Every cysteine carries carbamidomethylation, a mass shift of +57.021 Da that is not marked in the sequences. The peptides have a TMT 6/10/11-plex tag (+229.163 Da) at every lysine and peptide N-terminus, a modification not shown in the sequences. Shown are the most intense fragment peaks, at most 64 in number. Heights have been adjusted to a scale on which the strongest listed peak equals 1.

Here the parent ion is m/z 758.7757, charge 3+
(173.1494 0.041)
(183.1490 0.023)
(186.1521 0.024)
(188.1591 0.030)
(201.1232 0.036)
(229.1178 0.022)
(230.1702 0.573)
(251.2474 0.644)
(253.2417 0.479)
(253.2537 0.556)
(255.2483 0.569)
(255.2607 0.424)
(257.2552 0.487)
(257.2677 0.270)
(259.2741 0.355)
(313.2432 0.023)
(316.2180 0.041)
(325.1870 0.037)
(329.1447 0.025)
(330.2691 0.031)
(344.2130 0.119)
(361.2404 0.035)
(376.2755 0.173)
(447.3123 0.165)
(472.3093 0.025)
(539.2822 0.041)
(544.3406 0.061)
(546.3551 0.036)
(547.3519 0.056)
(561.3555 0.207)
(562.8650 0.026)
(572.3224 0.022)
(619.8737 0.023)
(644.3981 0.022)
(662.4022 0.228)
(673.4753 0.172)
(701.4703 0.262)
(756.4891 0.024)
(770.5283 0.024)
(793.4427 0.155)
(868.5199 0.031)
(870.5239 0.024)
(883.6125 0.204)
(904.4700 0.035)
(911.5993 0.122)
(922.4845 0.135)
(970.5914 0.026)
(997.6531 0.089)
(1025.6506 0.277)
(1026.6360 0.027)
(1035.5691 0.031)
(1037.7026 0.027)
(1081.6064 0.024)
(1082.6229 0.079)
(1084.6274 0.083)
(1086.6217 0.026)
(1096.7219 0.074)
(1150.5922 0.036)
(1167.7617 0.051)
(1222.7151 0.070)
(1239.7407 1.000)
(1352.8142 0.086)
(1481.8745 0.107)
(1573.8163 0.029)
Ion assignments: 376.2755 y(1); 447.3123 y(2); 561.3555 y(3); 662.4022 y(4); 793.4427 y(5); 922.4845 y(6); 1035.5691 y(7); 1150.5922 y(8); 344.2130 b(1); 701.4703 b(2); 911.5993 b(4); 1025.6506 b(5); 562.8650 b(6)^2; 1239.7407 b(7); 1481.8745 b(9); 644.3981 y(4)-H2O; 904.4700 y(6)-H2O; 1222.7151 b(7)-NH3; 316.2180 a(1); 673.4753 a(2); 770.5283 a(3); 883.6125 a(4); 997.6531 a(5); 325.1870 int. PIN; 329.1447 int. NVD; 539.2822 int. PINVD; 230.1702 cleaved tag
Suggested sequence: NKPINVDIEMTNAK (99%)
Modified residues: only the fixed ones
Intensity explained: 47%
Backbone bonds with an ion: 12 of 13
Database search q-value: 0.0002
From protein: Vitellinogen open beta-sheet domain-containing protein (MGAL_10B011716, A0A8B6HL13)
Location: 1467-1480
Species: Mytilus galloprovincialis

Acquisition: The sample was prepared from Mytilus galloprovincialis. Sample conditions: material: oocytes; multiplexed conditions: seawater control, DMSO 1.5 M, ethylene glycol 1.5 M, each cryoprotectant with flash freezing or monitored slow freezing; fraction: 6. Proteolysis: trypsin. The measurements were made on LTQ Orbitrap Elite.